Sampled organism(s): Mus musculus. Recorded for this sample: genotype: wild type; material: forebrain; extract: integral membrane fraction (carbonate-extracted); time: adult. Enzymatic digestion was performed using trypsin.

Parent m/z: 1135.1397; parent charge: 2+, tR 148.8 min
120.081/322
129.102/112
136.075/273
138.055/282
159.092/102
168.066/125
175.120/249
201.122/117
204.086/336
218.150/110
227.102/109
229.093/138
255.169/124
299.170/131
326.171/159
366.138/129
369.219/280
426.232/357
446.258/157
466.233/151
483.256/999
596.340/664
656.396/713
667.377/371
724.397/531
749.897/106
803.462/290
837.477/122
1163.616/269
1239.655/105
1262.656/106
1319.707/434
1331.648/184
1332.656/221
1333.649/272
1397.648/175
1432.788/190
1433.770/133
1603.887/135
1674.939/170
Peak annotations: y2 +AK (218.150), y4 +DL (446.258), y6 +PI (656.396), y7 +F (803.462), y10 +TC[Carbamidomethyl]V (1163.616), y12 +GV (1319.707), y13 +I (1432.788), b2 +[Formyl]-LI (255.169), b3 +N (369.219), b4 +G (426.232), b5 +G (483.256), b6 +I (596.340), b7 +A (667.377), b8 +G (724.397), b9 +L (837.477), y1-H2O (129.102), y2-NH3 (201.122), b5-NH3 (466.233), int. NGG (229.093), int. GGIA (299.170), int. PID (326.171), imm. F (120.081)
Peptide call: [Formyl]-LINGGIAGLIGVTC[Carbamidomethyl]VFPIDLAK
Certainty: 0.90
Theoretical neutral mass: 2268.2552 Da; Explained intensity: 68%; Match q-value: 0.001; From protein: Mitochondrial glutamate carrier 1 (Slc25a22, Q9D6M3); Species: Mus musculus; Measured neutral mass: 2268.265 Da